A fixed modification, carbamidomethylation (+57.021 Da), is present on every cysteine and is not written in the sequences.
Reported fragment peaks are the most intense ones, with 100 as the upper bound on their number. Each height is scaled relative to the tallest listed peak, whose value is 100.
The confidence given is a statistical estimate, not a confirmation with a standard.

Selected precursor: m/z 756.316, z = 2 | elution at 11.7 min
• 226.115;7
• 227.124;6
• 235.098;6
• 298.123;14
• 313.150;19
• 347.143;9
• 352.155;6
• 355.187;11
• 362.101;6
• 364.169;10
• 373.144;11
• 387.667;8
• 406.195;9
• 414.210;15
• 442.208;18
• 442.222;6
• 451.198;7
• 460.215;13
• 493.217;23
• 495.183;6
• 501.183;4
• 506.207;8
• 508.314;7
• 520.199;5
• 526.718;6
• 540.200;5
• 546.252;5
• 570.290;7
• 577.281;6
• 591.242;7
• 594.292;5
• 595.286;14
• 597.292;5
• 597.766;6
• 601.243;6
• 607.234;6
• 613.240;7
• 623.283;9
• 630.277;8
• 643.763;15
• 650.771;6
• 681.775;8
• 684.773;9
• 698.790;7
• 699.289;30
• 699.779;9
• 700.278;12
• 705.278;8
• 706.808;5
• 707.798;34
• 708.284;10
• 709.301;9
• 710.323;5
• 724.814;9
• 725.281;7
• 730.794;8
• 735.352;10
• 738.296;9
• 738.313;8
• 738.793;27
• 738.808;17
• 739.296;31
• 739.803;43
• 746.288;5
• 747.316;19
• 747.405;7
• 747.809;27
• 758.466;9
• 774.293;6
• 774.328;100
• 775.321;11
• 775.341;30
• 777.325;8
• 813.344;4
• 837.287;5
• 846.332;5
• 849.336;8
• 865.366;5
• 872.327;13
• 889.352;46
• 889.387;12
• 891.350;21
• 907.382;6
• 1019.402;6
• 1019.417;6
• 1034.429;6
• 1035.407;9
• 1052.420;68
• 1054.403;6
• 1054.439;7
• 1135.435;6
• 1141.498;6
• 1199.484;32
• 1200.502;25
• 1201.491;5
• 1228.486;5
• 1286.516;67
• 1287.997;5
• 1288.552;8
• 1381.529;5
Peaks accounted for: y4 (493.217) | y5 (630.277) | y7 (774.328) | y7 2+ (387.667) | y8 (889.352) | y9 (1052.420) | y9 2+ (526.718) | y10 (1199.484) | y11 (1286.516) | y11 2+ (643.763) | y12 2+ (707.798) | b2 (226.115) | b3 (313.150) | b4 (460.215) | b5 (623.283) | b6 (738.313) | b9 (1019.417) | y6-H2O (699.289) | y6-NH3 (700.278) | y8-NH3 (872.327) | y10-H2O 2+ (591.242) | y12-H2O 2+ (698.790) | b4-H2O (442.208) | b7-H2O (777.325) | a5 (595.286) | precursor-H2O 2+ (747.316) | precursor-NH3 2+ (747.809)
Proposed peptide: PQSFYDGSHSCAR [99%]
Modified residues: only the fixed ones
Chemical formula: C63H90N20O22S
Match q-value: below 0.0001
Protein match: S-methyl-5'-thioadenosine phosphorylase (MTAP, Q13126)
Measured neutral mass: 1510.617 Da

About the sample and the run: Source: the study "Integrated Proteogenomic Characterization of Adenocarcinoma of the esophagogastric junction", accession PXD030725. The biological source of the sample is Homo sapiens. The sample: material: esophagogastric junction tissue. The digestion used trypsin. Tandem mass spectra were obtained on autoflex.